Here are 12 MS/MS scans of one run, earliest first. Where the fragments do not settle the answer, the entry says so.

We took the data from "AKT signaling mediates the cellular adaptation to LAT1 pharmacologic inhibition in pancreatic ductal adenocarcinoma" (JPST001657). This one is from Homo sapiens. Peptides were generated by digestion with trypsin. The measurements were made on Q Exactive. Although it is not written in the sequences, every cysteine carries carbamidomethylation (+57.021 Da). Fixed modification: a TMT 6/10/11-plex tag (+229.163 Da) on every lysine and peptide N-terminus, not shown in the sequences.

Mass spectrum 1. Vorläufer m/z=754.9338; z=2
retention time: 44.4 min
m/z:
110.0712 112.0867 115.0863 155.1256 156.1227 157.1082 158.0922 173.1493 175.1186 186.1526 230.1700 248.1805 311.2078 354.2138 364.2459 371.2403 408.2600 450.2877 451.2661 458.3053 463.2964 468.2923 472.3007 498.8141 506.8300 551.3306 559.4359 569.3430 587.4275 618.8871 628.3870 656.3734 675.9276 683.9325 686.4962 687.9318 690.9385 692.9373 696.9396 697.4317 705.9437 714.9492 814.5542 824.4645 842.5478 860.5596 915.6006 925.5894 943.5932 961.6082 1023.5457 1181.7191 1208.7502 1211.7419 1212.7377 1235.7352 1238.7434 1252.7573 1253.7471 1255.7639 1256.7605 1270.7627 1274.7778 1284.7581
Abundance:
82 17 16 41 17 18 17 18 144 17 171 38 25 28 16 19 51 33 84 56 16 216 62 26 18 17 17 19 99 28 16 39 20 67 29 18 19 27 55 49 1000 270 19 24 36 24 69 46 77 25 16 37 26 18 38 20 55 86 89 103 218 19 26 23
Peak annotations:
- 112.0867: imm R-NH3
- 157.1082: y1-H2O
- 158.0922: y1-NH3
- 175.1186: y1
- 230.1700: tag ion
- 354.2138: y3-NH3
- 371.2403: y3
- 451.2661: y4-NH3
- 468.2923: y4
- 472.3007: b5-H3PO4 2+
- 551.3306: y5-H2O
- 559.4359: a1
- 569.3430: y5
- 587.4275: b1
- 618.8871: b8-H3PO4 2+
- 656.3734: y6
- 686.4962: b2
- 705.9437: prec-H3PO4 2+
- 824.4645: y8-H3PO4
- 842.5478: b4-H3PO4
- 943.5932: b5-H3PO4
Top candidate: KVS(ph)STPPVR (confidence 50%); alternatively KVSST(ph)PPVR (confidence 45%)
Same sequence; the site is what is uncertain.
Protein match: Pecanex-like protein 3 (PCNX3, Q9H6A9)
Residues: 125-133
Protein's organism: Homo sapiens
Observed mass: 1507.853 Da

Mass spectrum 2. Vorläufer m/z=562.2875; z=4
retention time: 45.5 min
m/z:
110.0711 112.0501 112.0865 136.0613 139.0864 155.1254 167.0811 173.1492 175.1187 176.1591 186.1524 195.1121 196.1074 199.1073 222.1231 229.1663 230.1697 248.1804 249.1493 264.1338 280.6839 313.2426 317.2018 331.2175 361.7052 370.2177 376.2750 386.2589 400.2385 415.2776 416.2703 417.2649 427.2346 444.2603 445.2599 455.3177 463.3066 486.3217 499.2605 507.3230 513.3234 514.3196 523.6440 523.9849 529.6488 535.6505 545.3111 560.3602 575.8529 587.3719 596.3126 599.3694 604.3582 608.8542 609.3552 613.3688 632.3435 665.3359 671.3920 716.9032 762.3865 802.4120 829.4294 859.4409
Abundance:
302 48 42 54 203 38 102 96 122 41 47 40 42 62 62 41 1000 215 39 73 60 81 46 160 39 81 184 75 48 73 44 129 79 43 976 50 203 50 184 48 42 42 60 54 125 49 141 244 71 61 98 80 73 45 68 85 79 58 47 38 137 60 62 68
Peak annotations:
- 112.0865: imm R-NH3
- 175.1187: y1
- 230.1697: tag ion
- 331.2175: b1
- 417.2649: a2
- 445.2599: b2
- 499.2605: y5-CH4SO
- 514.3196: a3
- 587.3719: int(TQK)
- 596.3126: y6-CH4SO
- 604.3582: b7-H2O 2+
- 613.3688: b7 2+
Top candidate: TNPPTQKPPS(ph)PPM(ox)SGR (confidence 75%); alternatively TNPPTQKPPSPPM(ox)S(ph)GR (confidence 10%); alternatively none of these (confidence 15%)
Same sequence; the site is what is uncertain.
Protein match: Abl interactor 1 (ABI1, Q8IZP0)
Residues: 174-189
Protein's organism: Homo sapiens
Observed mass: 2245.121 Da

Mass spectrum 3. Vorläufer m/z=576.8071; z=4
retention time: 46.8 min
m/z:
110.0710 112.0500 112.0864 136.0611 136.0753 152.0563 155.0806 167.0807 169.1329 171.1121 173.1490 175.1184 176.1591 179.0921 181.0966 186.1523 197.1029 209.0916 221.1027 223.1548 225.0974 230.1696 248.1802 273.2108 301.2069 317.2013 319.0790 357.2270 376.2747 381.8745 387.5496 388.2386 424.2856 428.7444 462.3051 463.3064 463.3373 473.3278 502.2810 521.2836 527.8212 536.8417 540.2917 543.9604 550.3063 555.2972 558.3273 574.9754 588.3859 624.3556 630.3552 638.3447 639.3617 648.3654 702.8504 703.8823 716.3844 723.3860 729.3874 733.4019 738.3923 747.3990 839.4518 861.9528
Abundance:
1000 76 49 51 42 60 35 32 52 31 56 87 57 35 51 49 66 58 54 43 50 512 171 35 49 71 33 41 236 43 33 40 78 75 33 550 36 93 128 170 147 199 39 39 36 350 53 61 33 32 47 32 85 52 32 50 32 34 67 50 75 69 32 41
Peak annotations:
- 110.0710: imm H
- 112.0864: imm R-NH3
- 197.1029: int(SH-CO)
- 223.1548: y2-H2O 2+
- 225.0974: int(SH)
- 230.1696: tag ion
- 317.2013: b1
- 357.2270: y4 2+
- 376.2747: y1
- 388.2386: b2
- 428.7444: b6 2+
- 463.3064: y2
- 502.2810: b3
- 555.2972: b9-H3PO4 2+
- 703.8823: b12-H3PO4 2+
- 747.3990: b13-H3PO4 2+
- 839.4518: b6-NH3
Top candidate: SANPTRPSS(ph)PVTSHISK (confidence 85%); alternatively SANPTRPS(ph)SPVTSHISK (confidence 10%)
Same sequence; the site is what is uncertain.
Share of listed intensity explained: 55%
Protein match: Ubiquitin carboxyl-terminal hydrolase BAP1 (BAP1, Q92560)
Residues: 513-529
Protein's organism: Homo sapiens
Observed mass: 2303.199 Da

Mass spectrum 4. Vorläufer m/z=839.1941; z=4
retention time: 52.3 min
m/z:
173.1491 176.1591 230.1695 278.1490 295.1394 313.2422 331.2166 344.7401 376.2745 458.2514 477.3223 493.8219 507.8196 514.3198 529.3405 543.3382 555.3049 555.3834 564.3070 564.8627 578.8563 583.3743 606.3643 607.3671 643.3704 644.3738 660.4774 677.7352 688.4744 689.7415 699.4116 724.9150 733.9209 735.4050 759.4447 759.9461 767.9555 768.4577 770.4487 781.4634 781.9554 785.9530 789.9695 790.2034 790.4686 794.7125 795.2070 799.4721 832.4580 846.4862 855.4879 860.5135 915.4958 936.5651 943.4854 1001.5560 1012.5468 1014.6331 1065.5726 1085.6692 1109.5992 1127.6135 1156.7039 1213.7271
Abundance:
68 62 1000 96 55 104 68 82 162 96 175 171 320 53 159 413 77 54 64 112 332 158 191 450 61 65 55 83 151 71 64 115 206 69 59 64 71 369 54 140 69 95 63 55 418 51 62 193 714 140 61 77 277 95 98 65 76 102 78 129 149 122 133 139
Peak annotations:
- 230.1695: tag ion
- 331.2166: b1
- 344.7401: b2 2+
- 376.2745: y1
- 458.2514: y6-H3PO4 2+
- 477.3223: y2
- 507.8196: b5 2+
- 543.3382: b6 2+
- 555.3049: y8-H3PO4 2+
- 578.8563: b7 2+
- 583.3743: int(PQK)
- 606.3643: y3
- 607.3671: b8 2+
- 660.4774: a2
- 688.4744: b2
- 699.4116: b10 2+
- 733.9209: b11-H3PO4 2+
- 735.4050: y4
- 832.4580: y5
- 915.4958: y6-H3PO4
- 1012.5468: y7-H3PO4
- 1014.6331: b5
- 1065.5726: b14-NH3 2+
- 1085.6692: b6
- 1109.5992: y8-H3PO4
- 1156.7039: b7
- 1213.7271: b8
Top candidate: TKPTQAAGPSS(ph)PQKPPT(ph)PEETK (confidence 95%)
Share of listed intensity explained: 61%
Protein match: DNA repair protein XRCC1 (XRCC1, P18887)
Residues: 437-458
Protein's organism: Homo sapiens
Observed mass: 3352.747 Da

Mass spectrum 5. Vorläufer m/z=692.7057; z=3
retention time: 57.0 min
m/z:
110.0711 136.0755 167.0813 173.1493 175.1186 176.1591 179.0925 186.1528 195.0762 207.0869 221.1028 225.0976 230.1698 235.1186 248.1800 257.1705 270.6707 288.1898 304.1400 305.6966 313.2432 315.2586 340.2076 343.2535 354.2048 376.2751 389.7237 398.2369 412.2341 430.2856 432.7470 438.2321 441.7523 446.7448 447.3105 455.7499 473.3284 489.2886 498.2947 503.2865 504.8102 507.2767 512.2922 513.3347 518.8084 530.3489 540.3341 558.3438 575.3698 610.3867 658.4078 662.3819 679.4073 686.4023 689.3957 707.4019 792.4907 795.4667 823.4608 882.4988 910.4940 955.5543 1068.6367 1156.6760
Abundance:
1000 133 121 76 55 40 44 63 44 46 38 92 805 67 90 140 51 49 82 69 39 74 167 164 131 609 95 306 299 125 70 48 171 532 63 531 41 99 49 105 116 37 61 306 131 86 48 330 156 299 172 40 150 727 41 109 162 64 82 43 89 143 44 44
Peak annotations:
- 110.0711: imm H
- 136.0755: imm Y
- 207.0869: int(HS-H2O)
- 225.0976: int(HS)
- 230.1698: tag ion
- 235.1186: int(PH)
- 257.1705: y2 2+
- 305.6966: y3 2+
- 315.2586: a1
- 340.2076: y4-H3PO4 2+
- 343.2535: b1
- 376.2751: y1
- 412.2341: b5 2+
- 430.2856: b2
- 446.7448: b6-H2O 2+
- 455.7499: b6 2+
- 503.2865: b7-H2O 2+
- 512.2922: b7 2+
- 513.3347: y2
- 530.3489: a3
- 540.3341: b3-H2O
- 558.3438: b3
- 610.3867: y3
- 658.4078: a4
- 679.4073: y4-H3PO4
- 686.4023: b4
- 792.4907: y5-H3PO4
- 795.4667: a5
- 823.4608: b5
- 882.4988: a6
- 910.4940: b6
- 955.5543: y6-H3PO4
- 1068.6367: y7-H3PO4
Top candidate: ISQQHSIYIS(ph)PHK (confidence 99%)
Share of listed intensity explained: 75%
Protein match: Retinoblastoma-like protein 1 (RBL1, P28749)
Residues: 979-991
Protein's organism: Homo sapiens
Observed mass: 2075.095 Da

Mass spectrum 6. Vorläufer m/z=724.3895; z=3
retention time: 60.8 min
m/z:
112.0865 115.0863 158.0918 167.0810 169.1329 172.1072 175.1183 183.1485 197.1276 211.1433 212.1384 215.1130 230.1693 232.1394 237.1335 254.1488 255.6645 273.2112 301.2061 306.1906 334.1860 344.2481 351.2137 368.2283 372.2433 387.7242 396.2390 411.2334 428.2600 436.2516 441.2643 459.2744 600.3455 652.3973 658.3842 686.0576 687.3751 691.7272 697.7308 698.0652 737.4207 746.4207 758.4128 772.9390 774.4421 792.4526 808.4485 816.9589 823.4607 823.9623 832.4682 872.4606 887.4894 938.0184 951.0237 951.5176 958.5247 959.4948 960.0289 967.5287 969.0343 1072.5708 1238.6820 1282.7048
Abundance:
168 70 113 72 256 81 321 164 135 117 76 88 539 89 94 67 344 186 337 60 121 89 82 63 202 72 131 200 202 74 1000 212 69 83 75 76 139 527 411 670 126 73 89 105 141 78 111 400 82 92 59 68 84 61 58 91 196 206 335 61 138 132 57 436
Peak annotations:
- 112.0865: imm R-NH3
- 158.0918: y1-NH3
- 169.1329: int(PV-CO)
- 175.1183: y1
- 183.1485: int(PL-CO)
- 197.1276: int(PV)
- 211.1433: int(PL)
- 215.1130: y2-NH3
- 230.1693: tag ion
- 232.1394: y2
- 254.1488: int(PVG)
- 273.2112: a1
- 301.2061: b1
- 344.2481: a2
- 351.2137: int(PPR)
- 372.2433: b2
- 396.2390: b6-H3PO4 2+
- 411.2334: y4-NH3
- 428.2600: y4
- 441.2643: b3-H3PO4
- 600.3455: y6
- 658.3842: b11-H3PO4 2+
- 687.3751: y7
- 691.7272: prec-H3PO4 3+
- 737.4207: b13-H3PO4 2+
- 758.4128: y8
- 772.9390: b14-H3PO4 2+
- 808.4485: y16-NH3 2+
- 816.9589: y16 2+
- 823.4607: b15-H3PO4 2+
- 823.9623: b15-H3PO4 2+ isotope
- 872.4606: y9
- 959.4948: y10
- 1072.5708: y11
- 1282.7048: y13
Top candidate: AAS(ph)PPRPLLSNASATPVGR (confidence 99%)
Share of listed intensity explained: 64%
Protein match: Anillin (ANLN, Q9NQW6)
Residues: 180-198
Protein's organism: Homo sapiens
Observed mass: 2170.147 Da

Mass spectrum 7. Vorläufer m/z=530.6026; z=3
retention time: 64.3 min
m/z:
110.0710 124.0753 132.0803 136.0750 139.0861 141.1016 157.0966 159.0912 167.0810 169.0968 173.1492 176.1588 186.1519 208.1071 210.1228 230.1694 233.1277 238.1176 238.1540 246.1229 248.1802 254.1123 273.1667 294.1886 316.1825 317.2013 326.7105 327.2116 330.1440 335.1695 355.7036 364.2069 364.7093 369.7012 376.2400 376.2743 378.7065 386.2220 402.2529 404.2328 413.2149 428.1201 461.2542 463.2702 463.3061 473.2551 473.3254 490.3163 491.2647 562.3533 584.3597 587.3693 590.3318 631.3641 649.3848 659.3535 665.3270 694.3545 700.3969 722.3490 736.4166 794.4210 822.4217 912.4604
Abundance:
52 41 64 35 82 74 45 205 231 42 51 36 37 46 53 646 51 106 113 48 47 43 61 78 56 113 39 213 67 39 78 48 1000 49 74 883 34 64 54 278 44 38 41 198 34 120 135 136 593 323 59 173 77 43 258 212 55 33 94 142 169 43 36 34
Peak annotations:
- 159.0912: imm W
- 230.1694: tag ion
- 273.1667: y2-NH3 2+
- 317.2013: b1
- 376.2400: a2
- 376.2743: y1
- 386.2220: b2-H2O
- 404.2328: b2
- 463.2702: a3
- 473.2551: b3-H2O
- 491.2647: b3
- 562.3533: y2
- 590.3318: b4
- 649.3848: y3
- 659.3535: b5-H3PO4
- 736.4166: y4
Top candidate: SSSVS(ph)PSSWK (confidence 99%)
Share of listed intensity explained: 50%
Protein match: Chromosome alignment-maintaining phosphoprotein 1 (CHAMP1, Q96JM3)
Residues: 372-381
Protein's organism: Homo sapiens
Observed mass: 1588.786 Da

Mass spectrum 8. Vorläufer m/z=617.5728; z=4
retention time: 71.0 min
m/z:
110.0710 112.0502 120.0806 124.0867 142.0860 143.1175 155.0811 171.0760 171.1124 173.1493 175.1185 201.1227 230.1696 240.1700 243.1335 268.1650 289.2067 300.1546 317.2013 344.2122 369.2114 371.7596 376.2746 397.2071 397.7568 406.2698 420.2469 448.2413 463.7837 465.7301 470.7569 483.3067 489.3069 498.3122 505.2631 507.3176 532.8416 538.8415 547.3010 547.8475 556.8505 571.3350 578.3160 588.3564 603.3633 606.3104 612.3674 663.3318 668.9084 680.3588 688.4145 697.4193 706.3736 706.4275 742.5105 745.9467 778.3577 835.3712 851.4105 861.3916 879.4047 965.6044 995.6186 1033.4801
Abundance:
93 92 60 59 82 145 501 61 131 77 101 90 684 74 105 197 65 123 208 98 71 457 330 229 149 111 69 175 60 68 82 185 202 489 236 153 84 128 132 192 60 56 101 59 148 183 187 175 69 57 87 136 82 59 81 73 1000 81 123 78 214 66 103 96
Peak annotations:
- 143.1175: int(GL-CO)
- 155.0811: int(PG)
- 171.1124: int(GL)
- 230.1696: tag ion
- 243.1335: int(LE)
- 268.1650: int(PGL)
- 289.2067: a1
- 300.1546: int(GLE)
- 317.2013: b1
- 369.2114: int(TPGL)
- 371.7596: y4 2+
- 376.2746: y1
- 397.2071: int(PGLE)
- 406.2698: y5-H3PO4 2+
- 420.2469: a2
- 448.2413: b2
- 498.3122: y7-H3PO4 2+
- 505.2631: b3
- 547.3010: y7 2+
- 547.8475: y8-H3PO4 2+
- 578.3160: a4
- 606.3104: b4
- 612.3674: y9-H3PO4 2+
- 663.3318: b5
- 668.9084: y10-H3PO4 2+
- 697.4193: y11-H3PO4 2+
- 742.5105: y4
- 745.9467: y12-H3PO4 2+
- 778.3577: b6
- 851.4105: a7
- 861.3916: b7-H2O
- 879.4047: b7
- 995.6186: y7-H3PO4
- 1033.4801: b9
Top candidate: SMGTGDTPGLEVPSS(ph)PLRK (confidence 95%)
Share of listed intensity explained: 73%
Protein match: Zinc finger C3HC-type protein 1 (ZC3HC1, Q86WB0)
Residues: 381-399
Protein's organism: Homo sapiens
Observed mass: 2466.262 Da

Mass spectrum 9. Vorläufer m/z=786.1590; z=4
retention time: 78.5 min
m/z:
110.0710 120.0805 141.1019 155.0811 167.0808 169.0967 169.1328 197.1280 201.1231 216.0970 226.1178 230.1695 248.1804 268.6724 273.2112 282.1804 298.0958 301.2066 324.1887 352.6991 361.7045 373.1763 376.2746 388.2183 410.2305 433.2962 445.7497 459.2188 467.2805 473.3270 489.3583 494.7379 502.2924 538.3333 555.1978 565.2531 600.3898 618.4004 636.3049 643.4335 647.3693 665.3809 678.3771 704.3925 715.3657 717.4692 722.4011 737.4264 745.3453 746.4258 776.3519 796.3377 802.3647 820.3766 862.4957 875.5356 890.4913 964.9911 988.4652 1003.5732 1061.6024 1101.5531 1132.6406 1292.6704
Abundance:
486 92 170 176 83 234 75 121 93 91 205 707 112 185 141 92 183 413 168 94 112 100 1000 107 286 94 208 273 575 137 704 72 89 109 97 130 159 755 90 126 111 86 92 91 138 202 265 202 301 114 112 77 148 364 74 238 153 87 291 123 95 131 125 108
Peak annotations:
- 110.0710: imm H
- 141.1019: int(PA-CO)
- 155.0811: int(GP)
- 169.0967: int(PA)
- 169.1328: int(PV-CO)
- 197.1280: int(PV)
- 201.1231: int(IS)
- 216.0970: int(SGA)
- 226.1178: int(GPA)
- 230.1695: tag ion
- 273.2112: a1
- 282.1804: int(PAL)
- 298.0958: int(HC)
- 301.2066: b1
- 376.2746: y1
- 467.2805: b3-H3PO4
- 489.3583: y2
- 565.2531: b3
- 600.3898: y3-H2O
- 618.4004: y3
- 665.3809: b5-H3PO4
- 715.3657: y11 2+
- 717.4692: y4
- 722.4011: b6-H3PO4
- 745.3453: b5-H2O
- 802.3647: b6-H2O
- 820.3766: b6
- 875.5356: y6
- 890.4913: b8-H3PO4
- 988.4652: b8
- 1003.5732: b9-H3PO4
- 1061.6024: y8
- 1101.5531: b9
- 1132.6406: y9
- 1292.6704: y10
Top candidate: APS(ph)PTGPALISGASPVHCAADGTVELK (confidence 99%)
Share of listed intensity explained: 72%
Protein match: Putative Polycomb group protein ASXL2 (ASXL2, Q76L83)
Residues: 832-858
Protein's organism: Homo sapiens
Observed mass: 3140.607 Da

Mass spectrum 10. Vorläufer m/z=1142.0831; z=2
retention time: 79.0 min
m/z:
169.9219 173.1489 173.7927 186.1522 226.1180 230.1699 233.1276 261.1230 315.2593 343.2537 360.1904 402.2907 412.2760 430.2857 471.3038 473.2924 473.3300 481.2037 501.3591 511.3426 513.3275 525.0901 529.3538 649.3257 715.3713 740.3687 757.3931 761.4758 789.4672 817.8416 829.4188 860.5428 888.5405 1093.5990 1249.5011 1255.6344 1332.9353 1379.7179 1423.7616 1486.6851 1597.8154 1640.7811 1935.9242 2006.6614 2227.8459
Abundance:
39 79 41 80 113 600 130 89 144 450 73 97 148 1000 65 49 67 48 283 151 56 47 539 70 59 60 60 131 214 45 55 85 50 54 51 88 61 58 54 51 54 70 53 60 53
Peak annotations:
- 226.1180: int(PQ)
- 230.1699: tag ion
- 233.1276: int(PY-CO)
- 261.1230: int(PY)
- 315.2593: a1
- 343.2537: b1
- 360.1904: int(VPY)
- 402.2907: a2
- 412.2760: b2-H2O
- 430.2857: b2
- 501.3591: a3
- 511.3426: b3-H2O
- 513.3275: y4-H3PO4
- 529.3538: b3
- 649.3257: y11-H3PO4 2+
- 757.3931: y6-H3PO4
- 761.4758: a5
- 789.4672: b5
- 860.5428: a6
- 888.5405: b6
Top candidate: LSVPYVPQVTDEDRLS(ph)R (confidence 85%); alternatively LSVPYVPQVT(ph)DEDRLSR (confidence 5%)
Same sequence; the site is what is uncertain.
Share of listed intensity explained: 76%
Protein match: Protein EFR3 homolog A (EFR3A, Q14156)
Residues: 679-695
Protein's organism: Homo sapiens
Observed mass: 2282.152 Da

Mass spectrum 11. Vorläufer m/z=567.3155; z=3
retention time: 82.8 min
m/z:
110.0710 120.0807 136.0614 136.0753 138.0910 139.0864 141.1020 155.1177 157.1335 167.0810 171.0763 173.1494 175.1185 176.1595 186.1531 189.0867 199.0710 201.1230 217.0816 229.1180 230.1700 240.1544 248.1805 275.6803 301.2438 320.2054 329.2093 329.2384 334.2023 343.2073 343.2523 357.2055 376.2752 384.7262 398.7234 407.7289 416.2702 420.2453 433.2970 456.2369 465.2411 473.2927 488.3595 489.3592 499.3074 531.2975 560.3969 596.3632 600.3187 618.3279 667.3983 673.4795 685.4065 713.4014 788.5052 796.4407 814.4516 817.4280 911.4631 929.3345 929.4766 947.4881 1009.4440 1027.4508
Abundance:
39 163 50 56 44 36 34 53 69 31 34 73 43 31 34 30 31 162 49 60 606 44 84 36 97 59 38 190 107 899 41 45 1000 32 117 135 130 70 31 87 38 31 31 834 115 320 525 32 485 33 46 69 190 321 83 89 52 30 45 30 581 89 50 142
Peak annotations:
- 189.0867: int(TD-CO)
- 199.0710: int(TD-H2O)
- 201.1230: int(DL-CO)
- 217.0816: int(TD)
- 229.1180: int(DL)
- 230.1700: tag ion
- 301.2438: a1
- 329.2384: b1
- 376.2752: y1
- 416.2702: b2
- 489.3592: y2
- 531.2975: b3
- 560.3969: y3
- 600.3187: b4-H3PO4
- 673.4795: y4
- 713.4014: b5-H3PO4
- 788.5052: y5
- 814.4516: b6-H3PO4
- 929.4766: b7-H3PO4
- 1009.4440: b7-H2O
- 1027.4508: b7
Top candidate: VSDS(ph)LTDLALK (confidence 95%)
Share of listed intensity explained: 63%
Protein match: Activating signal cointegrator 1 complex subunit 3 (ASCC3, Q8N3C0)
Residues: 2192-2202
Protein's organism: Homo sapiens
Observed mass: 1698.925 Da

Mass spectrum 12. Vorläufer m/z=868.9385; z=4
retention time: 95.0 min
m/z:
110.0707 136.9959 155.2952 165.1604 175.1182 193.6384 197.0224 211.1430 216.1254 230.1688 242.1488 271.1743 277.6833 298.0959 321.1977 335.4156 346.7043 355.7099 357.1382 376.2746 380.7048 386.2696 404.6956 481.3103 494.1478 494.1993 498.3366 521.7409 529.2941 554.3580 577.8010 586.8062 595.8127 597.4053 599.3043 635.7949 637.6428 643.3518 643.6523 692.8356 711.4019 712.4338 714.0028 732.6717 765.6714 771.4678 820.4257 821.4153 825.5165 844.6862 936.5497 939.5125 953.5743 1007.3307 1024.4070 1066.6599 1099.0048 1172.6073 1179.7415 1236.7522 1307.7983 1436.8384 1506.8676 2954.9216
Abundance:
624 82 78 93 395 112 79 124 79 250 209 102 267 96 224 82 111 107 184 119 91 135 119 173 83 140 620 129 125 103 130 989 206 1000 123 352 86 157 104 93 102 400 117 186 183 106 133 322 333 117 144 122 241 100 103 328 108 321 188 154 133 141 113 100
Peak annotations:
- 110.0707: imm H
- 175.1182: y1
- 193.6384: b1 2+
- 211.1430: int(LP)
- 230.1688: tag ion
- 242.1488: int(LQ)
- 271.1743: y2-NH3
- 277.6833: b3-H3PO4 2+
- 298.0959: int(HC)
- 321.1977: b4-H3PO4 2+
- 357.1382: int(PSGD)
- 386.2696: b1
- 404.6956: b5-H2O 2+
- 481.3103: y4-NH3
- 494.1993: int(PSGDH)
- 498.3366: y4
- 521.7409: b7 2+
- 529.2941: b8-H3PO4 2+
- 554.3580: b3-H3PO4
- 586.8062: b9-H3PO4 2+
- 597.4053: y5
- 635.7949: b9 2+
- 643.3518: b10-H3PO4 2+
- 712.4338: y6
- 821.4153: b14-H3PO4 2+
- 825.5165: y7
- 936.5497: y8-NH3
- 953.5743: y8
- 1066.6599: y9
- 1172.6073: b9-H3PO4
- 1179.7415: y10
- 1236.7522: y11
- 1307.7983: y12
- 1436.8384: y13
Top candidate: RVS(ph)SSSELDLPSGDHCEAGLLQLDVPLLR (confidence 90%); alternatively RVSS(ph)SSELDLPSGDHCEAGLLQLDVPLLR (confidence 5%)
Same sequence; the site is what is uncertain.
Share of listed intensity explained: 74%
Protein match: Unconventional myosin-XVIIIa (MYO18A, Q92614)
Residues: 1065-1093
Protein's organism: Homo sapiens
Observed mass: 3471.725 Da